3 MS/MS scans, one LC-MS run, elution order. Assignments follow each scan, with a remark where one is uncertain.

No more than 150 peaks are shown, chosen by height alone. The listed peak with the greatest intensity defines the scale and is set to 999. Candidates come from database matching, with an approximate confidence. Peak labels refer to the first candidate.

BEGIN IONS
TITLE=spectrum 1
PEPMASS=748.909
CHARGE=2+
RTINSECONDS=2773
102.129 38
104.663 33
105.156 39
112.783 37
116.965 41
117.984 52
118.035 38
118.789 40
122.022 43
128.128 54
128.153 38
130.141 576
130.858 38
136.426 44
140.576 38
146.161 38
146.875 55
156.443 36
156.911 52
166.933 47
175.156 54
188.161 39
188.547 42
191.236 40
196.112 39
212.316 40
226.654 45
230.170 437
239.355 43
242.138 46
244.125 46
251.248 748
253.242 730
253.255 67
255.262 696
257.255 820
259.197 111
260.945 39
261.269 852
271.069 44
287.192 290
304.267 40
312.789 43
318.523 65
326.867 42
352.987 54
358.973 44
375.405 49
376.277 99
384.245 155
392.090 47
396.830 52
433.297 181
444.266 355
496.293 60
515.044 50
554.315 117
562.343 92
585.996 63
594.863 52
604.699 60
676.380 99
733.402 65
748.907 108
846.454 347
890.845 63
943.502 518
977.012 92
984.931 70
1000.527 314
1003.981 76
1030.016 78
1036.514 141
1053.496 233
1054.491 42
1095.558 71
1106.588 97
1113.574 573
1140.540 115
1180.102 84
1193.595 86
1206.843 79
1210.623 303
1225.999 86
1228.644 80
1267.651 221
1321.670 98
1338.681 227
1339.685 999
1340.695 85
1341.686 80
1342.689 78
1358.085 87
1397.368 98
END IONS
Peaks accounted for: y1 +K(tmt) = 376.277, y2 +G = 433.297, y3 +E = 562.343, y4 +N = 676.380, y5 +G = 733.402, y6 +P(ox) = 846.454, y7 +P = 943.502, y8 +G = 1000.527, y9 +P(ox) = 1113.574, y10 +P = 1210.623, b1 +(tmt)-G = 287.192, b2 +P = 384.245, b4 +P(ox)G = 554.315, y9-H2O = 1095.558, y10-NH3 = 1193.595, a1 = 259.197, prec 2+ = 748.907, whole tag = 230.170, tag reporter = 128.128, tag reporter = 130.141
Ranked matches:
1. (tmt)-GPP(ox)GPP(ox)GNEGK(tmt) 0.75
Measured neutral mass: 1495.803 Da

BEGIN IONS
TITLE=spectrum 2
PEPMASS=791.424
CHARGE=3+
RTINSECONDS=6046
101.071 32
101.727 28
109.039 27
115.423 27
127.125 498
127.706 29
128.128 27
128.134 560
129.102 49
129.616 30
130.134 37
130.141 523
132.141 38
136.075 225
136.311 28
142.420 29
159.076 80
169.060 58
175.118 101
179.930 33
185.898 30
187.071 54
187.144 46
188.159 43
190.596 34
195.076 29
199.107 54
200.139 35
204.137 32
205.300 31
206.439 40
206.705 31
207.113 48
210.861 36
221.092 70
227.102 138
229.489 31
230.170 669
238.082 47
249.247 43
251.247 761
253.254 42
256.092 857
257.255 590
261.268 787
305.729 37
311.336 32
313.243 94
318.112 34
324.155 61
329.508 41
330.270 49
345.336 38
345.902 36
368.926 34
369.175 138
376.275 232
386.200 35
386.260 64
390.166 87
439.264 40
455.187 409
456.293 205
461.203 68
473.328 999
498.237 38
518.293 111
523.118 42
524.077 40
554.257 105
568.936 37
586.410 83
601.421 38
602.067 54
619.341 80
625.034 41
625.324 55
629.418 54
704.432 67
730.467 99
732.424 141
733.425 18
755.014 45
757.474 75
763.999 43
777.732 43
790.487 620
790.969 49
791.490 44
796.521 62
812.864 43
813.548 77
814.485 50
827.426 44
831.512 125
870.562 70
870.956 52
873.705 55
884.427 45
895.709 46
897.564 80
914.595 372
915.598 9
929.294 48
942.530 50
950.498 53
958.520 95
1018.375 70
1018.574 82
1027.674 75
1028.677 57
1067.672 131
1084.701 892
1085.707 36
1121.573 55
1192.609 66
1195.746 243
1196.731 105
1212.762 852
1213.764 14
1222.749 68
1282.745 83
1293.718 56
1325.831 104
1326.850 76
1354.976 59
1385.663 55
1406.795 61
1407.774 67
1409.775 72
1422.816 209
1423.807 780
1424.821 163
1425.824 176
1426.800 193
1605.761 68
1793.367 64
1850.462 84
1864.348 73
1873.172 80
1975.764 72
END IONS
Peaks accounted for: y1 +K(tmt) = 376.275, y2 +P = 473.328, y3 +L = 586.410, y5 +GS = 730.467, y6 +T = 831.512, b4 = 732.424, b6 +PE = 958.520, b7 +Y = 1121.573, b8 +A = 1192.609, y2-NH3 = 456.293, y6-NH3 = 814.485, y7-H2O = 942.530, a2 = 187.144, a4 = 704.432, immonium Y = 136.075, whole tag = 230.170, tag reporter = 127.125, tag reporter = 128.128, tag reporter = 128.134, tag reporter = 130.134, tag reporter = 130.141, b4 M+1 = 733.425
Ranked matches:
1. LTC(cam)K(tmt)PEYAYGETGSLPK(tmt) 0.98
Modified residues: carbamidomethylation on C3, a TMT 6/10/11-plex tag on K4 and a TMT 6/10/11-plex tag on K17
Measured neutral mass: 2371.250 Da

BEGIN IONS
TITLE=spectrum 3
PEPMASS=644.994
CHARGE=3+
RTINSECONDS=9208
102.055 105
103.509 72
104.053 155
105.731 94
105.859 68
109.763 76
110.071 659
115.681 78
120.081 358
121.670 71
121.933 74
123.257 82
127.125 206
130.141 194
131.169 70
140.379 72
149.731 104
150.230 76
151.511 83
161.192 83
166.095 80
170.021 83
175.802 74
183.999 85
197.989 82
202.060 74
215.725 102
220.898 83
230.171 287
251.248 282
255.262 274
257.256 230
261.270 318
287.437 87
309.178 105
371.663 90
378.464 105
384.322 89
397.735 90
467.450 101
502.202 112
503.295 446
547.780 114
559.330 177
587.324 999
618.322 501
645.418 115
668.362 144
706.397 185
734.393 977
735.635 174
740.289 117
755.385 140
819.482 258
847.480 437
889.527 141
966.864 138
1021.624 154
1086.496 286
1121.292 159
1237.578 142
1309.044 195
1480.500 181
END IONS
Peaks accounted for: y5 = 503.295, y6 +N(deam) = 618.322, y7 +H = 755.385, y10 +MEA = 1086.496, b3 +(tmt)-DLE = 587.324, b4 +F = 734.393, b5 +I = 847.480, a3 = 559.330, a4 = 706.397, a5 = 819.482, immonium E = 102.055, immonium M = 104.053, immonium H = 110.071, immonium F = 120.081, whole tag = 230.171, tag reporter = 127.125, tag reporter = 130.141
Ranked matches:
1. (tmt)-DLEFIMEAHN(deam)GLSAR 0.85
Modified residues: a TMT 6/10/11-plex tag on the N-terminus and deamidation on N10
Measured neutral mass: 1931.960 Da

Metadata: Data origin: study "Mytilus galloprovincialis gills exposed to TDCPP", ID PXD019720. The origin of the sample is Mytilus galloprovincialis. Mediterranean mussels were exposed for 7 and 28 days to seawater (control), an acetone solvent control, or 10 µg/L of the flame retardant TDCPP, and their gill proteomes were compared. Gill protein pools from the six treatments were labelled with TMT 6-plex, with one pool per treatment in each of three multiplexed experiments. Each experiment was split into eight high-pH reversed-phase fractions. Sample conditions: run type: fraction series; material: gills; mixed conditions: control, solvent control (acetone) and TDCPP 10 µg/L at 7 and 28 days; extract: high pH reversed-phase peptide fraction; fraction: fraction 4. Proteins were cut into peptides with trypsin. Instrument for these spectra: LTQ Orbitrap Elite.